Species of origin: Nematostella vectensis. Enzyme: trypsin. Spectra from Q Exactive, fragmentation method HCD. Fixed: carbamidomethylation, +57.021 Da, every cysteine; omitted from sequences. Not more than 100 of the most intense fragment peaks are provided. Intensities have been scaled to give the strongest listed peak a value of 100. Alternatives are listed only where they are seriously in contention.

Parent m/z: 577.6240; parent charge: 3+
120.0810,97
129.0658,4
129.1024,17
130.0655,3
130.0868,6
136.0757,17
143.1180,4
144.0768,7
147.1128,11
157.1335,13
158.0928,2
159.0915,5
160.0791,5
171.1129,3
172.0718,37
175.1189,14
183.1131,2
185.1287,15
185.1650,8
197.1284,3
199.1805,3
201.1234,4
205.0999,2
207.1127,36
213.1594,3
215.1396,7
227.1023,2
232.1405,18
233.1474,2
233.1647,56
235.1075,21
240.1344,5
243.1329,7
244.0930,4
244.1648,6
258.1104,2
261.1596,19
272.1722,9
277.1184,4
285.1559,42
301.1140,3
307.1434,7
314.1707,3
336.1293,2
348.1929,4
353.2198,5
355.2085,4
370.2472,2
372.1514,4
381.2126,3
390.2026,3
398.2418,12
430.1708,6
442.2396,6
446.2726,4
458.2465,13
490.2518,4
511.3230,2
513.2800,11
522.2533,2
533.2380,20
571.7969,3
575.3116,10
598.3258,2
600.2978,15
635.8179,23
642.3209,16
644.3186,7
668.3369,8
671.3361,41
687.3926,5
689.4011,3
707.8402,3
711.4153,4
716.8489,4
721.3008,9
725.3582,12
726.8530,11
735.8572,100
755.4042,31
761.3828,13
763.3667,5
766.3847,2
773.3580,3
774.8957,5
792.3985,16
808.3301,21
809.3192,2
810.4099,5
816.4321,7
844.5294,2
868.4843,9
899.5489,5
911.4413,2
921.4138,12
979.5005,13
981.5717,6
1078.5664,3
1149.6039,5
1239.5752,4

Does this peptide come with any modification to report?
Nope.

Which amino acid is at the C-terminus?
Arginine (R)

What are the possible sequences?
FLEAAGVNREWPEGR - 0.99

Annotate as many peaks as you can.
175.1189 (y1); 232.1405 (y2); 644.3186 (y5); 773.3580 (y6); 522.2533 (y8 2+); 600.2978 (y10 2+); 635.8179 (y11 2+); 671.3361 (y12 2+); 735.8572 (y13 2+); 792.3985 (y14 2+); 261.1596 (b2); 390.2026 (b3); 158.0928 (y1-NH3); 911.4413 (y7-H2O); 726.8530 (y13-H2O 2+); 233.1647 (a2); 314.1707 (int(LEA)); 120.0810 (imm. F); 159.0915 (imm. W)